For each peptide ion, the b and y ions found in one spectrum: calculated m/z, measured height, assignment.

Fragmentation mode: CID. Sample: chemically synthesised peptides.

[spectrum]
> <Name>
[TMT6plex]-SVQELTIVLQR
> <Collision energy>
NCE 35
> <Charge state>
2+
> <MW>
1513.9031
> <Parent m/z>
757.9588
	303.178(4) (y2)
	317.202(24) (b1)
	416.271(32) (b2)
	421.777(1) (y7^2+)
	515.330(20) (y4)
	544.329(25) (b3)
	550.327(3) (y9^2+)
	599.861(1) (y10^2+)
	628.414(14) (y5)
	673.372(54) (b4)
	729.462(25) (y6)
	786.456(25) (b5)
	842.546(47) (y7)
	887.504(32) (b6)
	971.588(26) (y8)
	1000.588(30) (b7)
	1099.647(100) (y9)
	1198.715(25) (y10)
	1212.740(23) (b9)
	1340.799(15) (b10)

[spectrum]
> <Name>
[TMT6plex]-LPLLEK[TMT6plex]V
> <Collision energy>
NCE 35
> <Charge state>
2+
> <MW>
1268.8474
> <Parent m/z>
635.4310
	343.254(46) (b1)
	464.307(3) (y6^2+)
	475.344(13) (y2)
	553.391(4) (b3)
	576.891(17) (b6^2+)
	604.387(9) (y3)
	666.475(4) (b4)
	717.471(8) (y4)
	795.518(7) (b5)
	830.555(3) (y5)
	927.608(100) (y6)

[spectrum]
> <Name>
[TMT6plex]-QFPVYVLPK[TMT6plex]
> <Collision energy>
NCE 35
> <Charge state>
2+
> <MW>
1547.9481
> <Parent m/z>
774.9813
	358.229(37) (b1)
	376.276(17) (y1)
	473.328(100) (y2)
	474.310(16) (y6^2+)
	505.297(49) (b2)
	586.413(28) (y3)
	596.371(2) (y8^2+)
	602.350(3) (b3)
	685.481(12) (y4)
	701.418(19) (b4)
	848.544(17) (y5)
	864.482(26) (b5)
	947.613(4) (y6)
	963.550(38) (b6)
	1044.666(64) (y7)
	1076.634(58) (b7)
	1173.687(1) (b8)
	1191.734(21) (y8)

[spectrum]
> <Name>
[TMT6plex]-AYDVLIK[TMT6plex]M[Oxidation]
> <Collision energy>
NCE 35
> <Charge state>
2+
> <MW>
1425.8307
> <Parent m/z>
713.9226
	301.207(11) (b1)
	464.271(9) (b2)
	482.291(2) (y6^2+)
	523.311(18) (y2)
	579.298(99) (b3)
	631.400(100) (b7^2+)
	636.395(16) (y3)
	678.366(19) (b4)
	749.479(14) (y4)
	791.450(25) (b5)
	848.548(60) (y5)
	904.534(23) (b6)
	963.575(8) (y6)
	1126.638(10) (y7)
	1261.792(2) (b7)

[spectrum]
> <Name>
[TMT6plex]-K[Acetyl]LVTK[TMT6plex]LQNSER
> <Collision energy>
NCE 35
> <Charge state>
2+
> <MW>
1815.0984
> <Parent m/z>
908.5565
	304.162(3) (y2)
	373.693(6) (y6^2+)
	391.194(7) (y3)
	400.276(100) (b1)
	505.237(16) (y4)
	513.360(65) (b2)
	535.871(8) (b5^2+)
	552.322(3) (y7^2+)
	592.413(11) (b6^2+)
	602.846(11) (y8^2+)
	612.428(51) (b3)
	633.295(22) (y5)
	652.380(12) (y9^2+)
	656.442(28) (b7^2+)
	708.922(33) (y10^2+)
	713.476(49) (b4)
	746.379(42) (y6)
	756.979(19) (b9^2+)
	821.501(82) (b10^2+)
	1070.734(33) (b5)
	1103.637(28) (y7)
	1183.818(25) (b6)
	1204.685(80) (y8)
	1303.753(55) (y9)
	1311.876(22) (b7)
	1416.837(73) (y10)
	1425.919(12) (b8)
	1512.951(5) (b9)
	1641.994(52) (b10)

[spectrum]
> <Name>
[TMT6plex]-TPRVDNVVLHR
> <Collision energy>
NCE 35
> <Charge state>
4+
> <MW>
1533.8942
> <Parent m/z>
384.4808
	156.593(1) (y2^2+)
	175.119(4) (y1)
	213.135(3) (y3^2+)
	246.485(2) (y6^3+)
	262.669(4) (y4^2+)
	312.178(9) (y2)
	317.851(2) (y8^3+)
	369.224(4) (y6^2+)
	399.737(3) (b5^2+)
	425.262(47) (y3)
	454.268(6) (b10^3+)
	456.759(43) (b6^2+)
	506.293(100) (b7^2+)
	524.330(8) (y4)
	555.827(17) (b8^2+)
	612.369(2) (b9^2+)

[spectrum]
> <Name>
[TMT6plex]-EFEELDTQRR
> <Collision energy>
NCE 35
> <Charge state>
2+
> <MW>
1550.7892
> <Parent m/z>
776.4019
	331.220(2) (y2)
	359.213(6) (b1)
	459.279(1) (y3)
	506.281(3) (b2)
	560.326(51) (y4)
	597.299(13) (y9^2+)
	635.324(15) (b3)
	675.353(5) (y5)
	689.346(18) (b9^2+)
	764.366(16) (b4)
	788.437(4) (y6)
	877.450(6) (b5)
	917.480(7) (y7)
	992.477(100) (b6)
	1046.522(1) (y8)
	1093.525(1) (b7)
	1193.591(6) (y9)
	1221.584(4) (b8)
	1377.685(45) (b9)

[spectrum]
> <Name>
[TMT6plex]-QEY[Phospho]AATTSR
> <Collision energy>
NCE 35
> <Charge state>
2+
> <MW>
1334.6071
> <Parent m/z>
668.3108
	262.151(8) (y2)
	303.664(4) (y6^2+)
	358.229(19) (b1)
	363.199(12) (y3)
	464.246(11) (y4)
	487.271(35) (b2)
	489.700(33) (y8^2+)
	535.283(4) (y5)
	606.321(100) (y6)
	730.301(9) (b3)
	801.338(17) (b4)
	849.350(18) (y7)
	872.375(28) (b5)
	973.423(7) (b6)
	978.393(16) (y8)
	1074.471(3) (b7)
	1161.503(14) (b8)

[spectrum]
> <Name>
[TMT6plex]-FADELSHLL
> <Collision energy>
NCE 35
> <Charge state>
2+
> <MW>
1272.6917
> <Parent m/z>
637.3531
	245.186(3) (y2)
	356.205(1) (y6^2+)
	382.245(4) (y3)
	469.277(2) (y4)
	515.264(68) (b7^2+)
	563.303(12) (b3)
	571.806(100) (b8^2+)
	582.361(2) (y5)
	692.345(5) (b4)
	711.404(4) (y6)
	805.429(9) (b5)
	892.461(23) (b6)
	1029.520(5) (b7)